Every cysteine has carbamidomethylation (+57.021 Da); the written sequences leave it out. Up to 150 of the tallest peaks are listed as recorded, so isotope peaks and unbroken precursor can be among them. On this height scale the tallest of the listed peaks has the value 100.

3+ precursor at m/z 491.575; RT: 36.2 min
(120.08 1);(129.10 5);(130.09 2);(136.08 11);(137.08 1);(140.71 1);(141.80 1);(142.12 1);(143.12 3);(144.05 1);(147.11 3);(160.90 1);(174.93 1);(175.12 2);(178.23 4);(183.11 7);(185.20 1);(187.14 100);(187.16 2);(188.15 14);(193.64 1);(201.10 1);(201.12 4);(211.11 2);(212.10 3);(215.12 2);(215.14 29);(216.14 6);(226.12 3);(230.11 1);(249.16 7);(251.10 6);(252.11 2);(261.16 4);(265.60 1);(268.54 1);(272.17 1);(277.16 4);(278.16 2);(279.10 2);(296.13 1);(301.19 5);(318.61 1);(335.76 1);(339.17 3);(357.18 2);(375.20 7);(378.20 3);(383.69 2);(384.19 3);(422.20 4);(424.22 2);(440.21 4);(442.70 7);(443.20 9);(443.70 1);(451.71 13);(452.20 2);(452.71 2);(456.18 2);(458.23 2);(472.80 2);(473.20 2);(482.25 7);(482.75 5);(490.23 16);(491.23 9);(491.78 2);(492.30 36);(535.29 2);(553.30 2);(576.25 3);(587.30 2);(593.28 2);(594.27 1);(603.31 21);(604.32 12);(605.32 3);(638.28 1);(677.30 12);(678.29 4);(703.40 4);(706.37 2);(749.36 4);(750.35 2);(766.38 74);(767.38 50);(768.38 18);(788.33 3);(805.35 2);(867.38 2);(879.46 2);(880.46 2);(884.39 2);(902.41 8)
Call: EVQTLPQTCDGPK
How sure: almost certain, 99%
Mods: only the fixed ones | Chemical formula: C61H101N17O23S | Monoisotopic mass: 1471.6977 Da | Source protein: Alpha-2-macroglobulin (A2M, Q7SIH1) | Residues: 1381-1393 | Precursor neutral mass: 1471.703 Da
Peaks accounted for:
129.10  y1-H2O
130.09  y1-NH3
147.11  y1
201.12  a2
211.11  b2-H2O
301.19  y3
339.17  b3-H2O
357.18  b3
440.21  b4-H2O
442.70  y8-H2O²⁺
443.20  y8-NH3²⁺
443.70  y8-NH3²⁺ 13C
451.71  y8²⁺
458.23  b4
553.30  b5-H2O
576.25  y5
677.30  y6
678.29  y6 13C
788.33  y7-NH3
805.35  y7
879.46  b8-H2O
880.46  b8-H2O 13C
884.39  y8-H2O
902.41  y8

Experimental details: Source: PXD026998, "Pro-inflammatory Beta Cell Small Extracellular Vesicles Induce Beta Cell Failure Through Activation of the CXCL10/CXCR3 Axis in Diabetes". Organism: Mus musculus. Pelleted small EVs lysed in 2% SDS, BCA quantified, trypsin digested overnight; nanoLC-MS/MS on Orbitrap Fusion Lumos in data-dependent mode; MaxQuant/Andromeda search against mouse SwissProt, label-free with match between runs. Conditions of this sample: strain: MIN6; material: small extracellular vesicles from beta cells. Protein digestion was performed with trypsin. How were the spectra acquired? On Orbitrap Fusion Lumos, using HCD.